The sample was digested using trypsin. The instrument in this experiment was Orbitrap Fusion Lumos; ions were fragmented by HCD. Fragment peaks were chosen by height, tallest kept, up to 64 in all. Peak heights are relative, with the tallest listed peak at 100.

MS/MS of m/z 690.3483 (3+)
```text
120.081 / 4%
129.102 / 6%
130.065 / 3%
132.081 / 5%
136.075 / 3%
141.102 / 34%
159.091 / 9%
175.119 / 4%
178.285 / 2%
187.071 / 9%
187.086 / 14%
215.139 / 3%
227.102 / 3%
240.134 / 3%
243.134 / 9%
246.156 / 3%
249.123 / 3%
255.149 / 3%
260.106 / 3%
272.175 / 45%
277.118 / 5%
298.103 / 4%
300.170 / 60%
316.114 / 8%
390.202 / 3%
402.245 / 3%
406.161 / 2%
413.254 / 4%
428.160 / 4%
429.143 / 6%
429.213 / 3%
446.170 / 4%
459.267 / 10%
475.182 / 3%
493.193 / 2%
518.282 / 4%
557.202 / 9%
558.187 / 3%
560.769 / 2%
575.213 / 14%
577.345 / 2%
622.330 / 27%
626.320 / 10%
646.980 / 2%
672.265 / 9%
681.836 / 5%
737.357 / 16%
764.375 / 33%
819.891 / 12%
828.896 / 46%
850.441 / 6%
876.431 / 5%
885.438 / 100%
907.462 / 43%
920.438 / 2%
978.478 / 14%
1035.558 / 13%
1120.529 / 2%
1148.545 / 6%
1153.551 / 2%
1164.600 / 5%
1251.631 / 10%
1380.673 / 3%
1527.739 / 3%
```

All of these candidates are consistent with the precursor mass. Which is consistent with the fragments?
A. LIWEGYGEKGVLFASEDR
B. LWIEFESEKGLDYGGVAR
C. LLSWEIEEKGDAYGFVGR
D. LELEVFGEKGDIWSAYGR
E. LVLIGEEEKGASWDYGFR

Answer: B
Match counts for b and y ions: 6 for A, 21 for B, 2 for C, 3 for D and 4 for E.

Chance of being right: 0.99
Interpreted peaks:
120.08 immonium F
136.08 immonium Y
159.09 immonium W
175.12 y1
215.14 internal IE-CO
243.13 internal IE
246.16 y2
249.12 internal EF-CO
272.18 a2
277.12 internal EF
300.17 b2
390.20 internal IEF
402.25 y4
406.16 internal EFE
413.25 b3
429.21 internal WIE
459.27 y5
493.19 internal EFES
518.28 y10(2+)
622.33 y6
626.32 y12(2+)
681.84 y13-H2O(2+)
737.36 y7
764.38 y14(2+)
819.89 y15-H2O(2+)
828.90 y15(2+)
850.44 y8
876.43 y16-H2O(2+)
885.44 y16(2+)
907.46 y9
978.48 y17(2+)
1035.56 y10
1164.60 y11
1251.63 y12
1380.67 y13
1527.74 y14